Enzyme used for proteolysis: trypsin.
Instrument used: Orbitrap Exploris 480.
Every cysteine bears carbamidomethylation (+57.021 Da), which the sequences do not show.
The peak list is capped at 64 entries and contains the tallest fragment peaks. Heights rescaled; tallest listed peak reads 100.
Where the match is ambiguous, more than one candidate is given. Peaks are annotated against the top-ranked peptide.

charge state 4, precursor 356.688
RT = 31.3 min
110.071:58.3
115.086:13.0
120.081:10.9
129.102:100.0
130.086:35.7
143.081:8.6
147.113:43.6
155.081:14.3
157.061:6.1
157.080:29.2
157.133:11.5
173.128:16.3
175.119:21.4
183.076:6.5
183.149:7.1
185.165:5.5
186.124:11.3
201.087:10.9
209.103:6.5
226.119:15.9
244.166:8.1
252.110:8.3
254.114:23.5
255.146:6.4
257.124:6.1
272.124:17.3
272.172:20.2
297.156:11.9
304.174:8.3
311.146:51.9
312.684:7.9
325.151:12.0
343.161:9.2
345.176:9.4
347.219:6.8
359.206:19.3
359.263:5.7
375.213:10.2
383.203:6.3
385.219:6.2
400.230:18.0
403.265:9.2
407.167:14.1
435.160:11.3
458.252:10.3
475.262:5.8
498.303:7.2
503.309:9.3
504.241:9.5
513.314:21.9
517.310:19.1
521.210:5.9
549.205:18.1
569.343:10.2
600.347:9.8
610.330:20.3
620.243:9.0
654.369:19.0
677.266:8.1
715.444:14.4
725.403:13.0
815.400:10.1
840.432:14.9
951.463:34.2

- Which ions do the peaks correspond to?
  110.071 (imm. H), 129.102 (y1-H2O), 130.086 (y1-NH3), 147.113 (y1), 183.076 (b2-H2O), 201.087 (b2), 254.114 (b3-H2O), 272.124 (b3), 325.151 (b4-H2O), 343.161 (b4), 403.265 (y4), 517.310 (y5), 654.369 (y6), 725.403 (y7), 840.432 (y8), 951.463 (y9-NH3)

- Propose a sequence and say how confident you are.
  EAAALQDAHNAGKK
Match confidence: 99%

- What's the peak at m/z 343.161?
  The peak at m/z 343.161 is b4: the first 4 residues (EAAA), charge 1+.